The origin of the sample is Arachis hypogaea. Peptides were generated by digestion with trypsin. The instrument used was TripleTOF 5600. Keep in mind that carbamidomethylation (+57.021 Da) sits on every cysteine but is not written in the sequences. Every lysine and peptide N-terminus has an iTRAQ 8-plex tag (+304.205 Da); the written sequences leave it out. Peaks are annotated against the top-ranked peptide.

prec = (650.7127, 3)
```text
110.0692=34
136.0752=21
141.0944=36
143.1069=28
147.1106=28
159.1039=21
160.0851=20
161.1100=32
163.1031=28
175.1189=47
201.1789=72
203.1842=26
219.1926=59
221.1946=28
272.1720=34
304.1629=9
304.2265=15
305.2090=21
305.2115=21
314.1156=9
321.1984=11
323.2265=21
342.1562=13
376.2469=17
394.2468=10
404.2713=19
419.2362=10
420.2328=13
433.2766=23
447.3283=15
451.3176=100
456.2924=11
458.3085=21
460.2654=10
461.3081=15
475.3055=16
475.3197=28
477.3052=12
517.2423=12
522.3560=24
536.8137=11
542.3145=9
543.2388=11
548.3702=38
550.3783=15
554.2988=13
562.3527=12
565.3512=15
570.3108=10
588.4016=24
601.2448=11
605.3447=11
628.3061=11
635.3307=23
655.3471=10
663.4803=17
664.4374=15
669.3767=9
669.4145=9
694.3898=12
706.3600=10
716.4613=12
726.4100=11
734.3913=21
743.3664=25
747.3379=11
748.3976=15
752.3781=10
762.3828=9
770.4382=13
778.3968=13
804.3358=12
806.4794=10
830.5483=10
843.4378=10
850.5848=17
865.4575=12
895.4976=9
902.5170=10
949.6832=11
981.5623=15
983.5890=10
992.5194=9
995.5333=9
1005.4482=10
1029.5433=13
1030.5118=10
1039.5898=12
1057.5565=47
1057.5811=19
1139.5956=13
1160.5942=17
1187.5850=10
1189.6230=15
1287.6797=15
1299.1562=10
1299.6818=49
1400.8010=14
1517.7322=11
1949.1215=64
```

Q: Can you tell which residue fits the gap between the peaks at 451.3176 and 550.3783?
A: The separation is 99.0607, consistent with valine (V) at residue mass 99.0684.

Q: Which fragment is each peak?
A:
* 451.3176 = y1
* 550.3783 = y2
* 663.4803 = y3
* 433.2766 = b1
* 770.4382 = b4
* 1057.5565 = b7
* 1287.6797 = b9
* 635.3307 = b9-H2O++
* 110.0692 = Imm-H
* 305.2115 = whole tag

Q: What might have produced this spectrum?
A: QHVTTEGMVLVK (99%)

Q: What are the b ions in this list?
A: b1, b4, b7 and b9.

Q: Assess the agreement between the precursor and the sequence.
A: Against the calculated m/z of 650.7149, the error is -3.4 ppm.

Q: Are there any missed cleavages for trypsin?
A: None present.

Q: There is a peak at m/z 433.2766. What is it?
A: For m/z 433.2766, the assignment is b1: the first residue (Q), charge 1+.